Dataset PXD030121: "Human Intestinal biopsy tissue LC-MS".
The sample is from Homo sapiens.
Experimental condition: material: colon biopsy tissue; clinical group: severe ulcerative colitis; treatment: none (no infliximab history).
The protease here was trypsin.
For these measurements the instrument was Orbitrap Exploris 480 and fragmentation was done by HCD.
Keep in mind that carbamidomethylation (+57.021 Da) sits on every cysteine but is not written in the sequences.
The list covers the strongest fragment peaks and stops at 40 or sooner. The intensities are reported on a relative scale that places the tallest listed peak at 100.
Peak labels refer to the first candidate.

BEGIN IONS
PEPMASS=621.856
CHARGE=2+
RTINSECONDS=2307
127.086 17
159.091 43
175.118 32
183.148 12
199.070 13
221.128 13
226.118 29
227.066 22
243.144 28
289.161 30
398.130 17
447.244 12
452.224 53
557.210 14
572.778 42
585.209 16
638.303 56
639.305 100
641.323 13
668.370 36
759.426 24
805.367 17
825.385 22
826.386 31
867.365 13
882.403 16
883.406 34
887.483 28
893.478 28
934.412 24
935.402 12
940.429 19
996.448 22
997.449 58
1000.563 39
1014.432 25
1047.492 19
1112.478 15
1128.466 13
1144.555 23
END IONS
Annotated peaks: 759.426 (y6), 887.483 (y7 +Q), 1000.563 (y8 +L), 243.144 (b2 +AK[+43.0058]), 226.118 (b2-NH3)
Matches:
#1 AK[+43.0058]LQEEIQLK - possible